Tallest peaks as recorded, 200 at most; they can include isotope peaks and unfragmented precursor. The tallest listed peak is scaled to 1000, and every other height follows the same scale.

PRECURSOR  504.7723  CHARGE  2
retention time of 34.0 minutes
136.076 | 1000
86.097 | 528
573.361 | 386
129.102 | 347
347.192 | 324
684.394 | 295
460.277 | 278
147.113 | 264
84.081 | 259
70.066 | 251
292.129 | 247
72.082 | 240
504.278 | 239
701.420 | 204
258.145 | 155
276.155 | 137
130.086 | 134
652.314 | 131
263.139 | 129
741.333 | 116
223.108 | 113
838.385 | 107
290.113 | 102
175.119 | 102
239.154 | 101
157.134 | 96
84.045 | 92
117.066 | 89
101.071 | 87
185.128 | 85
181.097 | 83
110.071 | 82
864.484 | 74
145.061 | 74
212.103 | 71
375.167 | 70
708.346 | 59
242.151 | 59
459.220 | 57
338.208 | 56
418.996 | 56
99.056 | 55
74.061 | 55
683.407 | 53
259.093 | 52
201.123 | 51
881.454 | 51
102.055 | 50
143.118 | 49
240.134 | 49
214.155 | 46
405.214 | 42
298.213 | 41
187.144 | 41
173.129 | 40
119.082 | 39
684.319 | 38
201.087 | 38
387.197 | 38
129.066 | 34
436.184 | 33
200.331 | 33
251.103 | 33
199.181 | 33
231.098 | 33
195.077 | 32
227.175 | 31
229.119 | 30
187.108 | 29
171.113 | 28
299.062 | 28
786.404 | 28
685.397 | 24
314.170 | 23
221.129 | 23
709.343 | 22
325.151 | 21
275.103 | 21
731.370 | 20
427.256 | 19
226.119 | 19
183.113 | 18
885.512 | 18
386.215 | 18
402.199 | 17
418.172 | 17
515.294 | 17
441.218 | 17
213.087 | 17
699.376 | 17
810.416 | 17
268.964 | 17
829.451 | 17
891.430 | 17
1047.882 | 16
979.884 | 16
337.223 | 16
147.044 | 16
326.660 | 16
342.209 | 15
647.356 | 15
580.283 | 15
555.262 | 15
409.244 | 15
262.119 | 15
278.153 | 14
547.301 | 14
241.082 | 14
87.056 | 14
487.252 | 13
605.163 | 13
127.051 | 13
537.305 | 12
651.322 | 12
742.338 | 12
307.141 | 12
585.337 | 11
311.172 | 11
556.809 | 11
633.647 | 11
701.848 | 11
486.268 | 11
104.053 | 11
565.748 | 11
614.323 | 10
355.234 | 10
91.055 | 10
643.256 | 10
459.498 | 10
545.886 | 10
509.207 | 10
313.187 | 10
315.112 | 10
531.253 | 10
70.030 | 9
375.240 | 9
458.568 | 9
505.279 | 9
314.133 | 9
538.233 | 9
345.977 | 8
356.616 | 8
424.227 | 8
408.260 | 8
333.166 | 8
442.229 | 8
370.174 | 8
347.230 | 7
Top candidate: GSYQIIAEK [firm, 99%]
PTMs: none | Molecular formula: C45H73N11O15 | Precursor mass error: +1.3 ppm | Intensity explained: 62% | Bonds covered: 7 of 8 | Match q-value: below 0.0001 | Observed mass: 1007.530 Da | Order not fixed by the main ion series: G1-S2
Peaks accounted for:
| m/z | ion |
|---|---|
| 136.076 | immonium Y |
| 86.097 | immonium L/I |
| 573.361 | y5 |
| 129.102 | y1-18 |
| 347.192 | y3 |
| 684.394 | y6-17 |
| 460.277 | y4 |
| 147.113 | y1 |
| 84.081 | immonium K-17 |
| 292.129 | internal YQ |
| 701.420 | y6 |
| 258.145 | y2-18 |
| 276.155 | y2 |
| 130.086 | y1-17 |
| 223.108 | internal SY-28 |
| 290.113 | b3-18 |
| 157.134 | internal IA-28 |
| 84.045 | immonium E-18 |
| 117.066 | a2 |
| 101.071 | immonium Q |
| 185.128 | internal IA |
| 864.484 | y7 |
| 145.061 | b2 |
| 242.151 | internal QI |
| 683.407 | y6-18 |
| 102.055 | immonium E |
| 214.155 | internal QI-28 |
| 405.214 | internal YQI |
| 298.213 | internal IIA |
| 201.087 | internal AE |
| 436.184 | b4 |
| 251.103 | internal SY |
| 199.181 | internal II-28 |
| 227.175 | internal II |
| 685.397 | y6-17 isotope |
| 314.170 | internal IAE |
| 427.256 | internal IIAE |
| 418.172 | b4-18 |
| 342.209 | y6-18^2 |
| 127.051 | b2-18 |
| 355.234 | internal QII |
| 531.253 | b5-18 |
| 424.227 | y7-17^2 |

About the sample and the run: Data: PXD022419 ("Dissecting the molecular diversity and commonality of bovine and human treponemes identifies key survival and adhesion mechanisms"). The sample: organism: Treponema phagedenis; material: cell pellet. Digested with trypsin. Instrument: Q Exactive.